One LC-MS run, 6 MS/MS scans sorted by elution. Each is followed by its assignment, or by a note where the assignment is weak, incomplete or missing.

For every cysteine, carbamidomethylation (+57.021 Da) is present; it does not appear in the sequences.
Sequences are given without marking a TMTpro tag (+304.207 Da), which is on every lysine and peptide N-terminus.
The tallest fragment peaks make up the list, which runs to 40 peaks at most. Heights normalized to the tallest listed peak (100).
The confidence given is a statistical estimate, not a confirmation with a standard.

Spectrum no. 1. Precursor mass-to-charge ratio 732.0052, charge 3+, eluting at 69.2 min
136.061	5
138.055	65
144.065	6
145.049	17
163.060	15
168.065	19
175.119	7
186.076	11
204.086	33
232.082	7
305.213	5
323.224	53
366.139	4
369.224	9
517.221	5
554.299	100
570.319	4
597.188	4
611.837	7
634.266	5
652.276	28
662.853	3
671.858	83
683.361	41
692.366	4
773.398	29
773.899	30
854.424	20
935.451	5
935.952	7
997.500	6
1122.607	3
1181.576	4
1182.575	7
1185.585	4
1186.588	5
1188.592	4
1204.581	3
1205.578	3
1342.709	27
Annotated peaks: nothing assigned
Rank 1: none found

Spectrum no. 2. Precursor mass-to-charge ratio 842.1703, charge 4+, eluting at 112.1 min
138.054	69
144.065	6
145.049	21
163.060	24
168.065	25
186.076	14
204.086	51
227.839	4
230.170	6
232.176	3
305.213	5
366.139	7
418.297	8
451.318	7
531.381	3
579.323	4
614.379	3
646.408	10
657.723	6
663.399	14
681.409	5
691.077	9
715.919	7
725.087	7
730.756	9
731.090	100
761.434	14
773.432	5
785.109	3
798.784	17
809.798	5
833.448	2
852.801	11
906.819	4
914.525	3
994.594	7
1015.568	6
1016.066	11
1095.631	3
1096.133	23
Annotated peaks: nothing assigned
Rank 1: unassigned

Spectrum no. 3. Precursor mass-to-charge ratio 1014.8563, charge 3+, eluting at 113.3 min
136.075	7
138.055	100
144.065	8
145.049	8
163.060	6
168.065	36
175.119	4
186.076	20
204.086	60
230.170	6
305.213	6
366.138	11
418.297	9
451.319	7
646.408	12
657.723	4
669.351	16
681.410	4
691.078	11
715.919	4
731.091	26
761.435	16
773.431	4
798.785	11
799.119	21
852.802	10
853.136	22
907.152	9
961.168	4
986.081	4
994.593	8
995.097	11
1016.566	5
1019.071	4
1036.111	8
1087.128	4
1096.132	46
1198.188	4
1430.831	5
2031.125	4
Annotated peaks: nothing assigned
Rank 1: unassigned

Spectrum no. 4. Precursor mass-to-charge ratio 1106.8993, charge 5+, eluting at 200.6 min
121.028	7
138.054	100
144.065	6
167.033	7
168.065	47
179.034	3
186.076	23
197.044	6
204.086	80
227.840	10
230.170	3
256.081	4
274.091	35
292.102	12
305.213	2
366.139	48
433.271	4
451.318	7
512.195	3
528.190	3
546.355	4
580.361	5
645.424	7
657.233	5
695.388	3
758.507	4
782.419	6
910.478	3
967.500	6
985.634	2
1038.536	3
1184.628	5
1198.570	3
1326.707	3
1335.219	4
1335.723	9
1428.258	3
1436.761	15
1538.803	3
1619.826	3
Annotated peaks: 451.318 [y1], 580.361 [y2], 695.388 [y3], 782.419 [y4], 910.478 [y6], 967.500 [y7], 1038.536 [y8], 1198.570 [y9], 433.271 [b1], 546.355 [b2], 645.424 [b3], 758.507 [b4], 985.634 [b6], 138.054 [HexNAc fragment oxonium], 144.065 [HexNAc fragment oxonium], 168.065 [HexNAc-2H2O oxonium], 186.076 [HexNAc-H2O oxonium], 204.086 [HexNAc oxonium], 274.091 [NeuAc-H2O oxonium], 292.102 [NeuAc oxonium], 366.139 [HexHexNAc oxonium], 528.190 [Hex2HexNAc oxonium], 657.233 [HexHexNAcNeuAc oxonium], 1335.219 [Y0²⁺], 1436.761 [Y1²⁺], 305.213 [whole tag], 1335.723 [Y0²⁺ iso1]
Rank 1: QLVLNLTGNTLCAGGASDEK plus an N-glycan near 2861 Da; its composition is open 90%

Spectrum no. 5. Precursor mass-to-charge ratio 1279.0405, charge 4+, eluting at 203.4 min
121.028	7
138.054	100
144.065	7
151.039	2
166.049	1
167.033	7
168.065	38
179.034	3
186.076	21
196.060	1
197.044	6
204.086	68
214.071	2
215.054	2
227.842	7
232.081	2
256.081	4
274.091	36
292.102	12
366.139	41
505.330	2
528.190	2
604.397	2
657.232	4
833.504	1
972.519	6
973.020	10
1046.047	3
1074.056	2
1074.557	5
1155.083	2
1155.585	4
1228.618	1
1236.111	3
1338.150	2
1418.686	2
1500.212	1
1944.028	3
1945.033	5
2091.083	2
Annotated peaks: 505.330 [b2], 604.397 [b3], 833.504 [b5], 138.054 [HexNAc fragment oxonium], 144.065 [HexNAc fragment oxonium], 168.065 [HexNAc-2H2O oxonium], 186.076 [HexNAc-H2O oxonium], 204.086 [HexNAc oxonium], 274.091 [NeuAc-H2O oxonium], 292.102 [NeuAc oxonium], 366.139 [HexHexNAc oxonium], 528.190 [Hex2HexNAc oxonium], 657.232 [HexHexNAcNeuAc oxonium], 972.519 [Y1²⁺], 1074.056 [Y2²⁺], 1155.083 [Y3²⁺], 1236.111 [Y4²⁺], 1944.028 [Y1], 973.020 [Y1²⁺ iso1], 1074.557 [Y2²⁺ iso1], 1155.585 [Y3²⁺ iso1], 1945.033 [Y1 iso1]
Rank 1: SLVTQYLN[Glycan:HexNAc6Hex7Fuc1NeuAc3]ATGNR 90%
Bond coverage: 3 of 12
Protein match: Amino acid transporter heavy chain SLC3A2 (SLC3A2, P08195)
Taxon: Homo sapiens

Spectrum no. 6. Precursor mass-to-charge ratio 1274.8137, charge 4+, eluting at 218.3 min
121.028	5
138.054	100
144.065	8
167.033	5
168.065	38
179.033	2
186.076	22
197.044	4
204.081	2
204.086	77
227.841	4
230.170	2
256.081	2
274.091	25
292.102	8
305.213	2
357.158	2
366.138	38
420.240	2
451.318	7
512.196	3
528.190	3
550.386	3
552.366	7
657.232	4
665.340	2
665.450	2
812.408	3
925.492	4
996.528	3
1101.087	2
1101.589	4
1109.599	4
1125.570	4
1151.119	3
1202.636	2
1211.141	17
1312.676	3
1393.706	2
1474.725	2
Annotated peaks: 451.318 [y1], 552.366 [y2], 665.450 [y3], 420.240 [b1], 665.340 [b4], 812.408 [b5], 925.492 [b6], 996.528 [b7], 1125.570 [b8], 138.054 [HexNAc fragment oxonium], 144.065 [HexNAc fragment oxonium], 168.065 [HexNAc-2H2O oxonium], 186.076 [HexNAc-H2O oxonium], 204.086 [HexNAc oxonium], 274.091 [NeuAc-H2O oxonium], 292.102 [NeuAc oxonium], 366.138 [HexHexNAc oxonium], 512.196 [HexHexNAcFuc oxonium], 528.190 [Hex2HexNAc oxonium], 657.232 [HexHexNAcNeuAc oxonium], 1109.599 [Y0²⁺], 1211.141 [Y1²⁺], 1312.676 [Y2²⁺], 1393.706 [Y3²⁺], 1474.725 [Y4²⁺], 305.213 [whole tag]
Rank 1: DASSFLAEWQN[Glycan:HexNAc5Hex7Fuc1NeuAc2]ITK 90%
Bond coverage: 9 of 13
Protein match: Amino acid transporter heavy chain SLC3A2 (SLC3A2, P08195)
Taxon: Homo sapiens

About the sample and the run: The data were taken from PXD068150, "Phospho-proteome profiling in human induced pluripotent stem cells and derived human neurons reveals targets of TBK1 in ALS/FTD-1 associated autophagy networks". Species: Homo sapiens. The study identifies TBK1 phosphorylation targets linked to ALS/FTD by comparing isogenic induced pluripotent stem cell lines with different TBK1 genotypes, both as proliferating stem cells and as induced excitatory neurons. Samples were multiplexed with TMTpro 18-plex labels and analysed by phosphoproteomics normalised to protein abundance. Conditions of this sample: method: TMTpro 18-plex, Orbitrap HCD MS2. Digestion was done with trypsin. The data were collected using HCD fragmentation.